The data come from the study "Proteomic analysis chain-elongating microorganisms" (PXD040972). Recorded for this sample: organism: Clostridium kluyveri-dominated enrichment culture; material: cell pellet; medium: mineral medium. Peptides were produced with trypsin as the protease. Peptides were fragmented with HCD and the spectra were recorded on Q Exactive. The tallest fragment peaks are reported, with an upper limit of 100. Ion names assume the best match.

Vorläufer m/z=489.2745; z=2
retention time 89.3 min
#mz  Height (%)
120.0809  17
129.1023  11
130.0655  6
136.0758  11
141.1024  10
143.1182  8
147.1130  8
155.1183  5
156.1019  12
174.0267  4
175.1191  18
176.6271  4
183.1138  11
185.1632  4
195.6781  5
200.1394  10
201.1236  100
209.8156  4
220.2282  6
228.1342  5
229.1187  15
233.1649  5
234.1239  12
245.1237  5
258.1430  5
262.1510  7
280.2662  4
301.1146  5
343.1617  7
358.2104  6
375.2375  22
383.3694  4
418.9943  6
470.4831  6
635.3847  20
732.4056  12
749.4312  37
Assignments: y1+ at 175.12, y2+ at 262.15, y3+ at 375.24, y5+ at 635.38, y6+ at 749.43, b2+ at 229.12, b3+ at 343.16, y2-NH3+ at 245.12, y3-NH3+ at 358.21, y6-NH3+ at 732.41, a2+ at 201.12, int. IN-CO at 200.14, int. IN at 228.13, imm(F) at 120.08
Peptide: DINFLLSR
Est. probability: 98%
Other contenders: none found
Modifications: none; Formula: C44H72N12O13; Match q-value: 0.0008; Observed mass: 976.534 Da; Order taken from the database: D1-I2, F4-L5